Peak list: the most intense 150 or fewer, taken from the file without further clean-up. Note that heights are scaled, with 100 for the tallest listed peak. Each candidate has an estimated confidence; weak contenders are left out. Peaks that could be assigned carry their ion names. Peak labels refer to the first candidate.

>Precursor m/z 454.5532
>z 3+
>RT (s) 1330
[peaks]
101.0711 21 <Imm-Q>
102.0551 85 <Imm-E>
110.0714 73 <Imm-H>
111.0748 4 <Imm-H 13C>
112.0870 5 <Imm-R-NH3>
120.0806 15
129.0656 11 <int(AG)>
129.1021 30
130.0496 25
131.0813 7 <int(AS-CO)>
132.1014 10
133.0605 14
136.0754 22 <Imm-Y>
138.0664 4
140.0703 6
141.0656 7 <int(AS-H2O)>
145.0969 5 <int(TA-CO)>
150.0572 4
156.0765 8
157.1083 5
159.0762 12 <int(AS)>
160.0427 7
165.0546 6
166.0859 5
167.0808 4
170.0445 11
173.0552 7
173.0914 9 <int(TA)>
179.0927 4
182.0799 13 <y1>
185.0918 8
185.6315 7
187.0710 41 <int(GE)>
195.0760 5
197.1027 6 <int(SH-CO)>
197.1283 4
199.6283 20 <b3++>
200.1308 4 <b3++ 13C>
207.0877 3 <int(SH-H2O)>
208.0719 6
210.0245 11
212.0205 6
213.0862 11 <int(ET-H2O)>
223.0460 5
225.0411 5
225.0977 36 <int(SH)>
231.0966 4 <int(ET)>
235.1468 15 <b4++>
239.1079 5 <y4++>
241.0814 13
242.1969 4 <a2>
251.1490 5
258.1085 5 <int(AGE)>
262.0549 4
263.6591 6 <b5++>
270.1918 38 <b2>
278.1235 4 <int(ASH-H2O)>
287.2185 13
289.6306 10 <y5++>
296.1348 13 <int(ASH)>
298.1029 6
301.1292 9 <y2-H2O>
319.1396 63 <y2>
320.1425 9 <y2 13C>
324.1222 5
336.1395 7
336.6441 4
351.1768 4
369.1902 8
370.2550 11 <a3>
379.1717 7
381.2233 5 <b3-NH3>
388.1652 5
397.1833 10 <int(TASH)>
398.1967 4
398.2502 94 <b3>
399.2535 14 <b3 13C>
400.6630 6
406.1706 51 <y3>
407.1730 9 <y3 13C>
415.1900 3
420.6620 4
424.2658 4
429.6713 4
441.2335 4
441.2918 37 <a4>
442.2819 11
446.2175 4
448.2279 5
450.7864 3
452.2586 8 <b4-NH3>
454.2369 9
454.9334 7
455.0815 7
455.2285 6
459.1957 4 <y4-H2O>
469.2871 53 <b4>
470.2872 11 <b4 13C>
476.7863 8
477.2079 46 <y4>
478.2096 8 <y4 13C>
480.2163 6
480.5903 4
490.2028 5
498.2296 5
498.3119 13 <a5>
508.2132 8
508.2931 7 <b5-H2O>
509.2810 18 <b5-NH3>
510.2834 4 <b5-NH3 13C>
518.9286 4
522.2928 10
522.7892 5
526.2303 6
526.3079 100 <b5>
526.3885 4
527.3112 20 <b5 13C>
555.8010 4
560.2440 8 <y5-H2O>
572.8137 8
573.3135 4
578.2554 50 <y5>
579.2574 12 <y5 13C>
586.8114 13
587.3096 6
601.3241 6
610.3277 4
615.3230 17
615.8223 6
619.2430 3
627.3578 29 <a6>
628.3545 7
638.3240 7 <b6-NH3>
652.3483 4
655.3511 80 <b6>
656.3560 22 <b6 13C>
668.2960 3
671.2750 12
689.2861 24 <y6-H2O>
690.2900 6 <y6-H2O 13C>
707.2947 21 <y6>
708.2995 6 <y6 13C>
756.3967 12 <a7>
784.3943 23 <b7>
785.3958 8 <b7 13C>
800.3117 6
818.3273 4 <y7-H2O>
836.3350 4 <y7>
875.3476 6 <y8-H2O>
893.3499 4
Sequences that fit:
  RLQAGEETASHY (confidence 0.99)
PTMs: none | Elemental formula: C57H88N18O21 | Calculated monoisotopic mass: 1360.6371 Da | Matched intensity: 72% | Precursor neutral mass: 1360.638 Da | Order not shown by the fragments: R1-L2

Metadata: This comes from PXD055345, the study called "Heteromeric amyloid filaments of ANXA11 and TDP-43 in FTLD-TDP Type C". The biological source of the sample is Homo sapiens. Sample details: material: prefrontal cortex, sarkosyl-insoluble filament extract; clinical group: FTLD-TDP type C; extract: sarkosyl-insoluble, chymotrypsin digest; fraction: 1. Enzyme: chymotrypsin. Note that the data were acquired on Q Exactive Plus with HCD fragmentation.